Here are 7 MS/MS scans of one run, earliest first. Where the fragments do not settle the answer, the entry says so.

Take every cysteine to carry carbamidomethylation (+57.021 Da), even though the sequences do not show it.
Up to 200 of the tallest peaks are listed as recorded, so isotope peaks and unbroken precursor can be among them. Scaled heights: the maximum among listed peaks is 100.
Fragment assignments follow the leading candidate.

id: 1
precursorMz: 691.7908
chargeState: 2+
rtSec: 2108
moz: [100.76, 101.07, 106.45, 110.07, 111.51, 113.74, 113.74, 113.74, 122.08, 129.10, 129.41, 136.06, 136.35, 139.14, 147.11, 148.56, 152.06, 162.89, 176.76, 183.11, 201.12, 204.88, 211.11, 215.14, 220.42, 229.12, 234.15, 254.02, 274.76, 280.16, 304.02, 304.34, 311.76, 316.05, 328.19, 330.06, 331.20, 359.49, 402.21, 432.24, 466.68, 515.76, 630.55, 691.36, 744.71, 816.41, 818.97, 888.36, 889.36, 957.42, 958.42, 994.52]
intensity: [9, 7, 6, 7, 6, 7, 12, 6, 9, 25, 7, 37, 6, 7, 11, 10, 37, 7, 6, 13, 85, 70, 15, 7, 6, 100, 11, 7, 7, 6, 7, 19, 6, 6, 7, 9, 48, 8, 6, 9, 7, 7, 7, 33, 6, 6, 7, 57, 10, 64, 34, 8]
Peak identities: nothing assigned
Best match: none found
Precursor neutral mass: 1381.567 Da

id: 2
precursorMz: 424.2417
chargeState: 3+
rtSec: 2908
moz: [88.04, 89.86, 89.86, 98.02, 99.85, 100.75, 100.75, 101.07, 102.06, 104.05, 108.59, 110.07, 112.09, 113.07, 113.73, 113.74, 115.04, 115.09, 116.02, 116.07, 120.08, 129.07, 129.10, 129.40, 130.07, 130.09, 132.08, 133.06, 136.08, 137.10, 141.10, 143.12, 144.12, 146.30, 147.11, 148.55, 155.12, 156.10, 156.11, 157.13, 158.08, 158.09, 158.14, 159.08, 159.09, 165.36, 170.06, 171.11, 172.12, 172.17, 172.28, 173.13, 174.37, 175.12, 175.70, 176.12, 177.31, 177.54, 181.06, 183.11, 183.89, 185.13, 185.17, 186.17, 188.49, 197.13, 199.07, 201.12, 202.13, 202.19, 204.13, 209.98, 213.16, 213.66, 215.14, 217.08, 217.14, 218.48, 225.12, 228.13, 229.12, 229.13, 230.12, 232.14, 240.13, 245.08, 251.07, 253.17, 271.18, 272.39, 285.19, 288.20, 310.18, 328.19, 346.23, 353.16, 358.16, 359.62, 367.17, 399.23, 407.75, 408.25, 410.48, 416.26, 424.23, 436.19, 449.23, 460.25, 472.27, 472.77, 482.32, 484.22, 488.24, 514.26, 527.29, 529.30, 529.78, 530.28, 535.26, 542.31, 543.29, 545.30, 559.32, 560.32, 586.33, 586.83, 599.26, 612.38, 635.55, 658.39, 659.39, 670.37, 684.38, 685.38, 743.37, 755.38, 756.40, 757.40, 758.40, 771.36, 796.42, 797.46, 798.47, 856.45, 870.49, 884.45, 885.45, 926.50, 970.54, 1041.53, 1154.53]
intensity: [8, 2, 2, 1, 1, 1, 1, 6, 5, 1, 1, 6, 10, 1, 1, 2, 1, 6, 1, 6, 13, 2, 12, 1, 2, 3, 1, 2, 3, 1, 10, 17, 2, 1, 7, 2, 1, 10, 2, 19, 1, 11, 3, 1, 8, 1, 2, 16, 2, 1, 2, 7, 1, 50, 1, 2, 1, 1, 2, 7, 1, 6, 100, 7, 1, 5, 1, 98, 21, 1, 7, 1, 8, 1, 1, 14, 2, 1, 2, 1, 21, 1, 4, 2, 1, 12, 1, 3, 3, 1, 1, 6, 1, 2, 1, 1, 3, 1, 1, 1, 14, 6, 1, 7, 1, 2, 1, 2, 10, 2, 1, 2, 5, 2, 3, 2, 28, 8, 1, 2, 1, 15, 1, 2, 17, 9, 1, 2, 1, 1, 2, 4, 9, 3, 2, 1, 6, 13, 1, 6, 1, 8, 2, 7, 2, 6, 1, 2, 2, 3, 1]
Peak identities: nothing assigned
Best match: unassigned
Precursor neutral mass: 1269.703 Da

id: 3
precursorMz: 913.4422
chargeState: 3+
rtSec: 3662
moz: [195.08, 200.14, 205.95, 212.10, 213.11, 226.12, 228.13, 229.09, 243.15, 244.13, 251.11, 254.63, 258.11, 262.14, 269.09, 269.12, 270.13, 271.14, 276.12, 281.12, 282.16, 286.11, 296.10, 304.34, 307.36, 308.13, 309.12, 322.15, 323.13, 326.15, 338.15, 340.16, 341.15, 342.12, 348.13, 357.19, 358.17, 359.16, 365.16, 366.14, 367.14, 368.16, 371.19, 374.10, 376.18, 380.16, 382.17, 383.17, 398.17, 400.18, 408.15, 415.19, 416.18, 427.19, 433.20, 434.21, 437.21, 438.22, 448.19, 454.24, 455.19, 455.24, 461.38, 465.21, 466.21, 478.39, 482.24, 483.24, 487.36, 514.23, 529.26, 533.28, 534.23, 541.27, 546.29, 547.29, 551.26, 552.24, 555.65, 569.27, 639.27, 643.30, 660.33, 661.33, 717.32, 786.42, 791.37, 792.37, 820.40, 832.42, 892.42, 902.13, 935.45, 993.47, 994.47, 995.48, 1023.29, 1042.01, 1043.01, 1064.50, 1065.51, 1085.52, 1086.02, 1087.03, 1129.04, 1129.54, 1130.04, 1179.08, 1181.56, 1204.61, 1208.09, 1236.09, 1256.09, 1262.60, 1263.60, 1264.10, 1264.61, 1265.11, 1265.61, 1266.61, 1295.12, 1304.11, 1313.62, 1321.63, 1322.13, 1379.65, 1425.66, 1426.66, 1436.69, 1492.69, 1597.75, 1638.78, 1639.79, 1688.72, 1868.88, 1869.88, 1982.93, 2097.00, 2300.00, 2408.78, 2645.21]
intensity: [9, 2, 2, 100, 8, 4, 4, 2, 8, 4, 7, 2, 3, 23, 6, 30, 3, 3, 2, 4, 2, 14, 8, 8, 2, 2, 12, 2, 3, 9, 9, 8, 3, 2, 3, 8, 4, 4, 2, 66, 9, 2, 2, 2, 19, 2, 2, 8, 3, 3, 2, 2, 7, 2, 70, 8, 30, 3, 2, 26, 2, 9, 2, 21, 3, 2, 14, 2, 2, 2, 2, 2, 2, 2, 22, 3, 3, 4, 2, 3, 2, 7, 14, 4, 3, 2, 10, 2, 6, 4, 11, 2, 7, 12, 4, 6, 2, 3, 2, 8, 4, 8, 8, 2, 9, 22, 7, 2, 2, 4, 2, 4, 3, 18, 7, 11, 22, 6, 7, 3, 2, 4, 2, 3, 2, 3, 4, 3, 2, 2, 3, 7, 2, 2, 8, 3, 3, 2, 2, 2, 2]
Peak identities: nothing assigned
Best match: unassigned
Precursor neutral mass: 2737.305 Da

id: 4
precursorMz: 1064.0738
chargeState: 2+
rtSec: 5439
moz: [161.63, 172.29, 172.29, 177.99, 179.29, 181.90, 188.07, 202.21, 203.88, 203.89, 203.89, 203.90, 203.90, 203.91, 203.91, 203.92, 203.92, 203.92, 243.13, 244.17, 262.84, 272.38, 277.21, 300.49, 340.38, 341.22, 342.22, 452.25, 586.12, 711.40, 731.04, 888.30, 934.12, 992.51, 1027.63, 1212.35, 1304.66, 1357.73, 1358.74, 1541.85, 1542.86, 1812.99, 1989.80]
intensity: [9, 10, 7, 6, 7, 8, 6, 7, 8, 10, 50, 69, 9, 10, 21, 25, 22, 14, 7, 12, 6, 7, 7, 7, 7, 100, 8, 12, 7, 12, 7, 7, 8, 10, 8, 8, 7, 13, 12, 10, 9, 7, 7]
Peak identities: 244.17 (y2+) | 341.22 (y3+) | 342.22 (y3+ isotope) | 452.25 (y4-H2O+) | 711.40 (y6+) | 1357.73 (y11+) | 1358.74 (y11+ isotope) | 1541.85 (y13+) | 1542.86 (y13+ isotope)
Best match: ISQGAEALEQYLLLQEPPK
Reliability: 85%
Other candidates: another sequence or form 15%
Explained intensity: 31%
Precursor neutral mass: 2126.133 Da

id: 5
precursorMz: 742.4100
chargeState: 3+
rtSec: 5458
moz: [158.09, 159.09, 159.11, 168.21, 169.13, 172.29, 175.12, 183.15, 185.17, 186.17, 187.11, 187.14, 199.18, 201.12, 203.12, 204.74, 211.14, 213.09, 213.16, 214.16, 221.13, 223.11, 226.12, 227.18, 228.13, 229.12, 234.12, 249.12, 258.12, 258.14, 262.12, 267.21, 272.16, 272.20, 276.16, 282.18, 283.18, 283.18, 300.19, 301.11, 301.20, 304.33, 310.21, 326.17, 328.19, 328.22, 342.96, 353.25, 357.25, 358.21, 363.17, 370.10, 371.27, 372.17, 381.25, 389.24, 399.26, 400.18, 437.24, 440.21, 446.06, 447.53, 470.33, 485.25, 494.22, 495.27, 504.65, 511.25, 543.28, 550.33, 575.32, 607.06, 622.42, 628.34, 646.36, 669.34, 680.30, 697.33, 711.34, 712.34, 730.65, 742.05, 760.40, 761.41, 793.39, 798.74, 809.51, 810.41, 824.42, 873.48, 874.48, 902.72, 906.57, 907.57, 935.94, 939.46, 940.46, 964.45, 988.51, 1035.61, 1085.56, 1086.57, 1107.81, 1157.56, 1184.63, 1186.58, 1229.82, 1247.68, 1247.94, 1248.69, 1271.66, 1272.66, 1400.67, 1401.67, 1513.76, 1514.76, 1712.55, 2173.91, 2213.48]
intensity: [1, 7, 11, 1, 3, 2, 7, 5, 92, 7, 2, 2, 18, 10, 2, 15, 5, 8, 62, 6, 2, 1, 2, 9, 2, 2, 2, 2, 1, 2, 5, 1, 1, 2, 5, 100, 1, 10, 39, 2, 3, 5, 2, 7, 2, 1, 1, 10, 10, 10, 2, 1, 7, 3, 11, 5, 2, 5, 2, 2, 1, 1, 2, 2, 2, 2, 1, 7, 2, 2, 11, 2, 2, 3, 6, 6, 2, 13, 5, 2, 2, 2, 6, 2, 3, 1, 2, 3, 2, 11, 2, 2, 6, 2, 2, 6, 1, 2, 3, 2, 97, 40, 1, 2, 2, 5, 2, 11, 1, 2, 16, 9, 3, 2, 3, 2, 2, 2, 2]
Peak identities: 199.18 (a2+) | 227.18 (b2+) | 300.19 (y5++) | 310.21 (b3-H2O+) | 328.22 (b3+) | 357.25 (y3+) | 470.33 (y4+) | 809.51 (y7+) | 906.57 (y8+) | 907.57 (y8+ isotope) | 1035.61 (y9+) | 1247.68 (y11+) | 1248.69 (y11+ isotope) | 1513.76 (b13+) | 1514.76 (b13+ isotope)
Best match: ILTFNFNKPDEPPIELPLK
Reliability: 60%
Other candidates: another sequence or form 40%
Precursor neutral mass: 2224.208 Da
Probable co-eluting peptide: VLSVPDINAWIEK, charge 2, m/z 742.41; its peaks: 213.16 (b2+) | 276.16 (y2+) | 389.24 (y3+) | 399.26 (b4+) | 575.32 (y4+) | 646.36 (y5+) | 760.40 (y6+) | 873.48 (y7+) | 988.51 (y8+) | 1085.56 (y9+) | 1184.63 (y10+) | 1271.66 (y11+)

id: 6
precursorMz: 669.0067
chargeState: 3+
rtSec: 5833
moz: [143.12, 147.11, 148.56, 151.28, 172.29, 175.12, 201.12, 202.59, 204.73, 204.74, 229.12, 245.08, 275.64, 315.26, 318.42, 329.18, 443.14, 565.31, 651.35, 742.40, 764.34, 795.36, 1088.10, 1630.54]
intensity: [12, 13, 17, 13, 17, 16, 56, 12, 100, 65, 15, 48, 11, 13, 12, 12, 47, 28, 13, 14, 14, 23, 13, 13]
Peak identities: nothing assigned
Best match: unidentified
Precursor neutral mass: 2003.998 Da

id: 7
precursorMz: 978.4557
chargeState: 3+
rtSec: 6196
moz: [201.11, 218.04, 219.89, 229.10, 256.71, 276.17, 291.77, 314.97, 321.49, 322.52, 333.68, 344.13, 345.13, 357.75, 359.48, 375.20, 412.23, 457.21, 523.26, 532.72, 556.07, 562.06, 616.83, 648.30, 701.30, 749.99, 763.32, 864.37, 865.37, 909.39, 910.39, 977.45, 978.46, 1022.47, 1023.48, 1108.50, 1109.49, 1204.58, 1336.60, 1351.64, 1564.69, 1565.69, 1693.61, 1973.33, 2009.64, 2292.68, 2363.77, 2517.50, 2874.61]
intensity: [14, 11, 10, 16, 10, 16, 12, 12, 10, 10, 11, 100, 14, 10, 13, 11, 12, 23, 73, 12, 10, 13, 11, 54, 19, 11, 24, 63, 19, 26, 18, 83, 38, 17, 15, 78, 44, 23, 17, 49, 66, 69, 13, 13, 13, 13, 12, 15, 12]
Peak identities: nothing assigned
Best match: unidentified
Precursor neutral mass: 2932.345 Da

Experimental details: Digested with trypsin. Tandem mass spectra were obtained on Q Exactive.